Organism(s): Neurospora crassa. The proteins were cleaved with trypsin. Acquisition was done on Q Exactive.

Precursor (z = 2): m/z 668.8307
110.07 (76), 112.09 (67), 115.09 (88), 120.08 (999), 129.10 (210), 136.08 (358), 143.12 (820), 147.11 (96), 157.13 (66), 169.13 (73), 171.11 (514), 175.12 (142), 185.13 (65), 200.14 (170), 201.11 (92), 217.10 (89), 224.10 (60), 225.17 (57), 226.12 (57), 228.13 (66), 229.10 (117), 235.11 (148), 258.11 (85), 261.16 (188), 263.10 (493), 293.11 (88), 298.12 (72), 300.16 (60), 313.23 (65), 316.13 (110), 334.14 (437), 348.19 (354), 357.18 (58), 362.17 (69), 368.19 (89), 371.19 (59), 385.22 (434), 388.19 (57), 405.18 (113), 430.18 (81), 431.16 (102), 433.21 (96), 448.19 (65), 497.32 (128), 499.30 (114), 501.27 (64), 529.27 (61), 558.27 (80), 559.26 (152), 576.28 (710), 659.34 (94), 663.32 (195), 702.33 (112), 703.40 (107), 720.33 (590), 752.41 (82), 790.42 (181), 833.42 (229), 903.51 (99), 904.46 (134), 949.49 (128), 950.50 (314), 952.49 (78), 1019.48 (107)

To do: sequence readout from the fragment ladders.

The 2+ precursor ion, m/z 668.8307, has neutral mass 1335.647 Da.

For the y series, read from the C-terminus and start from water plus a proton (19.018):
y1 147.11: +128.09 = K
y2 261.16: +114.05 = N
y3 348.19: +87.03 = S
y5 576.28: +228.09 = a gap that may be M + P, or N + N (this step gives no order)
y6 663.32: +87.04 = S
y7 720.33: +57.01 = G
y8 833.42: +113.09 = L/I
y9 904.46: +71.04 = A
y10 1019.48: +115.02 = D
The gap from the last y ion to the whole peptide (MH+) is 317.17, which corresponds to an unread stretch

b series, reading in from the N-terminus, initial value a proton (1.007):
b2 171.11: +170.10 = a gap that may be A + V, or G + L/I (this step gives no order)
b4 433.21: +262.10 = a gap that may be D + F, or M + M (this step gives no order)

Joining the ladders at b 171.11 and y 1019.48: 147.07 = F

What the steps support is [170.10 Da]FDALGS[228.09 Da]SNK; they leave the rest open. Leu and Ile weigh the same, so both are written L.

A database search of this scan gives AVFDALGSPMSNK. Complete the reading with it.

AV accounts for the 170.10 gap (calc. 170.106).
PM accounts for the 228.09 gap (calc. 228.093).
Calculated mass 1335.649 Da; observed 1335.647 Da.

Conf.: 0.99
Assignments: 120.08 (immonium F) | 129.10 (y_1-H2O) | 143.12 (a_2) | 147.11 (y_1) | 157.13 (int. AL-CO) | 171.11 (b_2) | 185.13 (int. AL) | 201.11 (int. PM-CO) | 229.10 (int. PM) | 235.11 (int. FD-CO) | 261.16 (y_2) | 263.10 (int. FD) | 298.12 (int. SPM-H2O) | 300.16 (int. DAL) | 316.13 (int. SPM) | 334.14 (int. FDA) | 348.19 (y_3) | 357.18 (int. DALG) | 362.17 (int. VFD) | 430.18 (int. PMSN) | 433.21 (b_4) | 558.27 (y_5-H2O) | 559.26 (y_5-NH3) | 576.28 (y_5) | 663.32 (y_6) | 702.33 (y_7-H2O) | 720.33 (y_7) | 833.42 (y_8) | 904.46 (y_9) | 1019.48 (y_10)